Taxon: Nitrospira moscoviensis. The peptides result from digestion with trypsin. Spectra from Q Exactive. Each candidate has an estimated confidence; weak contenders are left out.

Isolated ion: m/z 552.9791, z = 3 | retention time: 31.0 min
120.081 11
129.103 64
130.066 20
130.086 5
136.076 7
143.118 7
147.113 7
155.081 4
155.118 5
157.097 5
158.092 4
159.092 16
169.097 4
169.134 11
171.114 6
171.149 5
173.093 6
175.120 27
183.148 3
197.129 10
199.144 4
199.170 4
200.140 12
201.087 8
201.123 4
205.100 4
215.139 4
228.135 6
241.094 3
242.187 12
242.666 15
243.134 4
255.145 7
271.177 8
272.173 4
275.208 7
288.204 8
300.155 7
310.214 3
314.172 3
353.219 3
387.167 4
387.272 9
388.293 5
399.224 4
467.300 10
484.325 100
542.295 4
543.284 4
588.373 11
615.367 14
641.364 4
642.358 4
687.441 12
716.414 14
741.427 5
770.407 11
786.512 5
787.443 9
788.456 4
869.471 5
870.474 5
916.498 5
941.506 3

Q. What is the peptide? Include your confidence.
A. LKIEWAEATMPVLR
Chance of being right: 99%
Competing matches: nothing close

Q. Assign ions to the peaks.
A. 175.120: y1 | 288.204: y2 | 387.272: y3 | 484.325: y4 | 242.666: y4^2 | 615.367: y5 | 716.414: y6 | 916.498: y8 | 242.187: b2 | 741.427: b6 | 870.474: b7 | 941.506: b8 | 158.092: y1-NH3 | 271.177: y2-NH3 | 467.300: y4-NH3 | 169.134: b3-H2O^2 | 155.081: int(AT-H2O) | 173.093: int(AT) | 197.129: int(PV) | 201.087: int(AE) | 215.139: int(IE-CO) | 243.134: int(IE) | 310.214: int(PVL) | 387.167: int(EWA) | 159.092: Imm-W